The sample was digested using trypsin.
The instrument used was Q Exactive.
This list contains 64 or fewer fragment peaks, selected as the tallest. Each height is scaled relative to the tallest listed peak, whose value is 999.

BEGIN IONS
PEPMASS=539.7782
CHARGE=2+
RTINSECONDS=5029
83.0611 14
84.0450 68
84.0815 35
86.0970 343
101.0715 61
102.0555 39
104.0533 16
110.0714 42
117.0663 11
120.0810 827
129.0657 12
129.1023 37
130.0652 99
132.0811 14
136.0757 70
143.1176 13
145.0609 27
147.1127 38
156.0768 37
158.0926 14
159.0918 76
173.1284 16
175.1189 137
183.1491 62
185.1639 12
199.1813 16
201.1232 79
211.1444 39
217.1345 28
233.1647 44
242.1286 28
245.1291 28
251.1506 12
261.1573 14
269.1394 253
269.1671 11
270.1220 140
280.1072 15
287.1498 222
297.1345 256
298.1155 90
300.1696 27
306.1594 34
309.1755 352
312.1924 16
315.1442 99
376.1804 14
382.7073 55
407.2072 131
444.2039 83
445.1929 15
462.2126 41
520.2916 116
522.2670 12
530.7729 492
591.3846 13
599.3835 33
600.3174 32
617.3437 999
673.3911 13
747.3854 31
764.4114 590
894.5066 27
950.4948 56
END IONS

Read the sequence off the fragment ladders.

Precursor m/z 539.7782 at 2+ works out to 1077.542 Da neutral mass.

The y series is read from the C-terminus and starts from water plus a proton (19.018):
y1 175.1189: +156.1011 = R
y2 306.1594: +131.0405 = M
y3 407.2072: +101.0478 = T
y4 520.2916: +113.0844 = L/I
y5 617.3437: +97.0521 = P
y6 764.4114: +147.0677 = F
y7 950.4948: +186.0834 = W
Step from the final y ion to the whole peptide (MH+): 128.05 = Q

The b series goes from the N-terminus, and its starting value is a proton (1.007):
b2 315.1442: +314.1369 = possibly Q + W (order not shown)
b3 462.2126: +147.0684 = F

Answer: the peptide is QWFPLTMR, with calculated mass 1077.543 Da. The masses do not tell L from I, so that choice is not read from the ladders.

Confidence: high, 99%
Annotated peaks:
617.3437 → y5
120.0810 → imm. F
764.4114 → y6
530.7729 → p-H2O++
309.1755 → y5++
86.0970 → imm. L/I
297.1345 → b2-H2O
287.1498 → a2
175.1189 → y1
407.2072 → y3
520.2916 → y4
315.1442 → b2
298.1155 → b2-NH3
444.2039 → b3-H2O
159.0918 → imm. W
84.0450 → imm. Q-NH3
183.1491 → int. PL-CO
101.0715 → a1
950.4948 → y7
382.7073 → y6++
462.2126 → b3
211.1444 → int. PL
306.1594 → y2
600.3174 → y5-NH3
747.3854 → y6-NH3
245.1291 → int. FP
217.1345 → int. FP-CO
300.1696 → y5-H2O++
104.0533 → imm. M
312.1924 → int. PLT
158.0926 → y1-NH3